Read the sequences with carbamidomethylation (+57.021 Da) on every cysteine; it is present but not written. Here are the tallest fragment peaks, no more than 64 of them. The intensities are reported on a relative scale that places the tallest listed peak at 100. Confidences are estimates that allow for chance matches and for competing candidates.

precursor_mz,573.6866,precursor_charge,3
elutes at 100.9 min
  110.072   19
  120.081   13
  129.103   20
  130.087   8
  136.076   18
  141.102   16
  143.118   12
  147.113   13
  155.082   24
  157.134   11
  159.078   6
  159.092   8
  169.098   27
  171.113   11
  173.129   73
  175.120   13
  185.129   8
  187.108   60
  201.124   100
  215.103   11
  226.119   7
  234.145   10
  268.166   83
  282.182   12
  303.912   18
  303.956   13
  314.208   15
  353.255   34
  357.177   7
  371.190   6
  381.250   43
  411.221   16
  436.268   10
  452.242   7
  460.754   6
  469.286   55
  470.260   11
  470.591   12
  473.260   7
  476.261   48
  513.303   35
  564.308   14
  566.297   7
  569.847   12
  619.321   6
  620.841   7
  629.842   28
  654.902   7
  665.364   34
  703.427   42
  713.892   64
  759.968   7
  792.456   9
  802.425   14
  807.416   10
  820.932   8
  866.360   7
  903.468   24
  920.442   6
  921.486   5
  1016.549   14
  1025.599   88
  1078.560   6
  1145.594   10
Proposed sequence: SLLPGLLPGPADKLISK (0.99)
Modified residues: none | Calculated monoisotopic mass: 1718.0342 Da | Error: +2.2 ppm | Intensity explained: 44% | Source protein: Enhancer of mRNA-decapping protein 4 (Edc4, Q3UJB9) | Position in protein: 683-699 | Observed mass: 1718.038 Da
Interpreted peaks: y1-18 at 129.103, y1-17 at 130.087, y1 at 147.113, a2 at 173.129, b2 at 201.124, GPA internal at 226.119, y2 at 234.145, LPG internal at 268.166, b3 at 314.208, LLPG internal at 381.250, y8^2 at 436.268, y14^3 at 469.286, y10^2 at 513.303, PGPADK internal at 566.297, y11^2 at 569.847, y13^2 at 654.902, y15^2 at 759.968, y10 at 1025.599

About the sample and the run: Species: Mus musculus. Sample conditions: genotype: wild type; health: healthy. Digested with trypsin. The spectra come from Q Exactive HF-X, and fragmentation was by HCD.